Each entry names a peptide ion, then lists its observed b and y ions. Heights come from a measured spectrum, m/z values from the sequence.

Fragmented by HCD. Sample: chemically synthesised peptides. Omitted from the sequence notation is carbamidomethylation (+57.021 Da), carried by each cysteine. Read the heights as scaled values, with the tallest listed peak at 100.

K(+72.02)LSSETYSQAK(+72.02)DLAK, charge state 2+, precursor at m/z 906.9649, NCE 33
147.113/30 y1
218.150/33 y2
314.207/96 b2
331.234/31 y3
401.239/99 b3
446.261/49 y4
584.280/7 b10²⁺
617.314/7 b5
646.377/62 y5
717.414/61 y6
845.473/23 y7
932.505/85 y8
1095.568/44 y9
1196.616/62 y10
1325.658/24 y11
1412.690/37 y12
1482.696/14 b12
1499.722/100 y13
1595.780/5 b13
1612.807/16 y14

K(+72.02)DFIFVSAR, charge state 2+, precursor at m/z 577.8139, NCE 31
175.119/81 y1
246.156/10 y2
316.150/76 b2
333.188/33 y3
432.257/30 y4
463.219/67 b3
477.756/78 y8²⁺
576.303/15 b4
579.325/100 y5
692.409/46 y6
723.371/4 b5
839.477/60 y7
954.504/32 y8
980.509/2 b8

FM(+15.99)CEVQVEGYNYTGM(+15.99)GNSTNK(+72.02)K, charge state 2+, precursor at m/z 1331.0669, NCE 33
295.111/100 b2
347.229/62 y2
461.272/38 y3
562.320/34 y4
649.352/67 y5
820.416/57 y7
1024.473/63 y9
1125.521/49 y10
1622.712/31 y14

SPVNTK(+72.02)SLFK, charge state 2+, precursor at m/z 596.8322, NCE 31
147.113/48 y1
185.092/100 b2
284.160/35 b3
294.181/25 y2
350.187/4 b6²⁺
393.703/1 b7²⁺
398.203/17 b4
407.265/8 y3
450.245/1 b8²⁺
455.256/4 y7²⁺
494.297/20 y4
499.251/5 b5
504.790/6 y8²⁺
553.316/41 y9²⁺
694.413/22 y5
786.399/3 b7
795.461/37 y6
899.483/1 b8
909.504/92 y7
1008.572/35 y8
1046.552/1 b9
1105.625/2 y9

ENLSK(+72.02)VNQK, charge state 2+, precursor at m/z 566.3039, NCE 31
147.113/25 y1
244.093/73 b2
275.171/22 y2
344.703/3 y5²⁺
357.177/8 b3
388.219/10 y6²⁺
389.214/68 y3
444.761/7 y7²⁺
488.283/58 y4
501.783/1 y8²⁺
644.325/3 b5
688.399/45 y5
743.393/1 b6
775.431/100 y6
888.515/35 y7
1002.558/2 y8

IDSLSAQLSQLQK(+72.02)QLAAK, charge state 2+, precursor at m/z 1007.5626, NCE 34
147.113/23 y1
218.150/31 y2
229.118/54 b2
289.187/45 y3
316.150/68 b3
402.271/33 y4
429.234/7 b4
516.266/7 b5
530.330/31 y5
587.304/9 b6
715.362/18 b7
730.446/45 y6
828.446/9 b8
858.504/39 y7
934.510/2 b17²⁺
971.588/44 y8
1043.537/6 b10
1099.647/25 y9
1156.621/3 b11
1186.679/100 y10
1299.763/56 y11
1427.822/26 y12
1498.859/21 y13
1585.891/22 y14

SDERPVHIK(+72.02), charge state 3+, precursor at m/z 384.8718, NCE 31
110.071/60 y1²⁺
203.066/20 b2
219.134/60 y1
235.142/9 y3²⁺
244.609/3 b4²⁺
332.109/1 b3
332.218/56 y2
411.199/6 b7²⁺
411.253/11 y6²⁺
467.741/1 b8²⁺
469.277/11 y3
475.775/84 y7²⁺
488.210/6 b4
533.288/100 y8²⁺
568.345/1 y4
665.398/12 y5
684.331/10 b6
821.390/5 b7
821.499/1 y6
934.474/1 b8

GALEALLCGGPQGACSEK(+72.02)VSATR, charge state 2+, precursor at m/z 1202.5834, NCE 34
129.066/4 b2
175.119/27 y1
242.150/41 b3
276.167/16 y2
347.204/15 y3
371.193/22 b4
434.236/100 y4
442.230/75 b5
533.304/33 y5
555.314/57 b6
668.398/14 b7
733.420/37 y6
760.362/6 y14²⁺
862.463/14 y7
949.495/31 y8
1237.584/22 y11
1519.717/86 y14
1576.738/59 y15

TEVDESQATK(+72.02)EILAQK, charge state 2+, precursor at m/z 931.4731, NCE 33
147.113/21 y1
231.098/100 b2
275.171/14 y2
330.166/17 b3
346.208/41 y3
445.193/13 b4
459.293/33 y4
572.377/18 y5
701.419/20 y6
901.535/14 y7
1002.583/24 y8
1073.620/35 y9
1201.679/9 y10
1288.711/21 y11
1532.780/14 y13

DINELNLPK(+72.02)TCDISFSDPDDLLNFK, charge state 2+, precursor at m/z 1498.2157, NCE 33
147.113/9 y1
229.118/19 b2
294.181/14 y2
343.161/35 b3
408.224/24 y3
472.204/64 b4
521.308/18 y4
585.288/17 b5
634.392/19 y5
699.331/17 b6
699.333/17 y12²⁺
749.419/15 y6
812.415/26 b7
961.499/100 y8
1076.526/8 y9
1163.558/14 y10
1310.626/9 y11
1397.658/22 y12
1510.742/5 y13

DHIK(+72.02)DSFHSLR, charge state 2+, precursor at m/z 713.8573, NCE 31
175.119/65 y1
253.093/100 b2
288.203/11 y2
366.177/24 b3
375.235/19 y3
512.294/5 y4
566.293/21 b4
656.344/36 y10²⁺
659.362/10 y5
681.320/6 b5
746.394/39 y6
768.352/9 b6
861.421/21 y7
915.421/3 b7
1061.537/29 y8
1174.621/29 y9
1311.680/4 y10

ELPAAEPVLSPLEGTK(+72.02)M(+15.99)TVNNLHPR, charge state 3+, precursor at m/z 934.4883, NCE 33
175.119/32 y1
243.134/16 b2
272.172/100 y2
340.187/16 b3
409.231/38 y3
411.224/5 b4
482.261/9 b5
522.315/10 y4
611.304/10 b6
636.358/13 y5
649.338/5 y10²⁺
728.372/7 y12²⁺
750.401/29 y6
792.894/3 y13²⁺
849.469/14 y7
897.962/59 y15²⁺
926.474/6 b17²⁺
941.478/36 y16²⁺
950.517/25 y8
998.020/14 y17²⁺
1047.554/4 y18²⁺
1096.081/67 y19²⁺
1097.552/24 y9
1104.594/6 b11
1196.120/8 y21²⁺
1197.117/5 b22²⁺
1231.639/4 y22²⁺
1297.668/7 y10
1398.716/9 y11
1455.737/24 y12
1584.780/9 y13
1697.864/4 y14
1794.917/27 y15
1881.949/9 y16

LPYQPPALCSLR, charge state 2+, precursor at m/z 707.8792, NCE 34
175.119/94 y1
211.144/21 b2
288.203/6 y2
374.207/8 b3
457.250/14 y8²⁺
502.266/11 b4
535.266/5 y4
816.440/18 y7
913.492/100 y8
1041.551/8 y9
1204.614/16 y10

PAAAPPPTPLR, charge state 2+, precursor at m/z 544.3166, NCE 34
169.097/24 b2
175.119/14 y1
240.134/54 b3
288.203/4 y2
292.182/1 y5²⁺
311.171/21 b4
340.708/15 y6²⁺
385.256/2 y3
389.235/22 y7²⁺
408.224/3 b5
583.356/10 y5
680.409/21 y6
777.462/100 y7
848.499/14 y8
919.536/21 y9
990.573/11 y10